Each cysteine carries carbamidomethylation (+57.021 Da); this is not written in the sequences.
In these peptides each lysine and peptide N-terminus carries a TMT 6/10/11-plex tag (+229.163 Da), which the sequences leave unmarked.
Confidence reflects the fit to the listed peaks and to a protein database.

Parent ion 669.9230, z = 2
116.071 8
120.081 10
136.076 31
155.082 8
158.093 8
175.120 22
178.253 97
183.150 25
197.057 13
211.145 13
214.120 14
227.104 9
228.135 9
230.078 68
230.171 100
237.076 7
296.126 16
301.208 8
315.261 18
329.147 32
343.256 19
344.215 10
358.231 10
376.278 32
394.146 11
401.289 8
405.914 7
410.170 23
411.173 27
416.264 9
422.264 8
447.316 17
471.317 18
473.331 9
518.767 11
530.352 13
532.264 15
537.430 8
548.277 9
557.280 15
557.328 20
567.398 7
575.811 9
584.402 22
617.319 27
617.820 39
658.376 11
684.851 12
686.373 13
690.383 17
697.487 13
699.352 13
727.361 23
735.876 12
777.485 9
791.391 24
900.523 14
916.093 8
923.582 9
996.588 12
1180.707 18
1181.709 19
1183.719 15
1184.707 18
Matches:
1) LQLLPELQR (prob. 90%)
Mods: only the fixed ones
Elemental formula: C58[13C]4H108N15[15N]O16
Calculated monoisotopic mass: 1337.8234 Da
Error: +6.0 ppm
Cleavages seen: 6 of 8
From protein: tRNA(Ile)-lysidine synthase (tilS, B8FZC9)
Taxon: Desulfitobacterium hafniense
Precursor neutral mass: 1337.831 Da
Labelled peaks: 158.09 is y1-NH3, 175.12 is y1, 230.17 is cleaved tag, 315.26 is a1, 343.26 is b1, 416.26 is y3, 471.32 is b2, 584.40 is b3, 697.49 is b4, 923.58 is b6, 996.59 is y8

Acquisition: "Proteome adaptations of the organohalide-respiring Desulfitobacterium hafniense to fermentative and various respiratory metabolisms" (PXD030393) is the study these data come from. The analysed material came from Desulfitobacterium hafniense DCB-2. The sample: strain: DCB-2; material: cells; extract: OFF-Gel peptide fraction; fraction: 07. Peptides were produced with trypsin as the protease. Acquisition details: instrument Orbitrap Fusion Lumos, fragmentation HCD.